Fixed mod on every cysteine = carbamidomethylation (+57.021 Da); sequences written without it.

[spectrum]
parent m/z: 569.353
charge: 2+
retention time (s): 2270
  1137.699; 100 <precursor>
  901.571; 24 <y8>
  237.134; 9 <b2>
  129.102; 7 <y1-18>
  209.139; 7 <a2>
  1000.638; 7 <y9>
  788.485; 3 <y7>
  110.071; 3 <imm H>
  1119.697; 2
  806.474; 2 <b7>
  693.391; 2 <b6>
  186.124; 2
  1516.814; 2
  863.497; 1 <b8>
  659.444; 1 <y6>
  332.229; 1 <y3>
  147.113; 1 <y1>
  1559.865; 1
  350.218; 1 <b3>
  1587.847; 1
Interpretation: HVIETLIGKK
Conf.: confident
Formula: C52H92N14O14; Theoretical neutral mass: 1136.6917 Da; Explained intensity: 96%; Bonds covered: 8 of 9; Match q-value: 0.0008; Protein match: T-complex protein 1 subunit epsilon (CCT5, P48643); Location: 505-514; Taxon: Homo sapiens; Observed mass: 1136.691 Da; Residues whose order the peaks leave open: T5-L6

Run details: The sample is from Homo sapiens. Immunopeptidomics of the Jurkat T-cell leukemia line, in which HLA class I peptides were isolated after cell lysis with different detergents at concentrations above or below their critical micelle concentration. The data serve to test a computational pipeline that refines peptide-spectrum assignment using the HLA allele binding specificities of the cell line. Sample details: strain: Jurkat; material: cells; health: T-cell acute lymphoblastic leukemia; treatment: lysis with sodium deoxycholate; dose: 0.25% (w/v); extract: HLA class I immunoprecipitation (W6/32); fraction: pooled even fractions. Sample preparation did not include digestion with a protease. Data were collected on Orbitrap Fusion Lumos.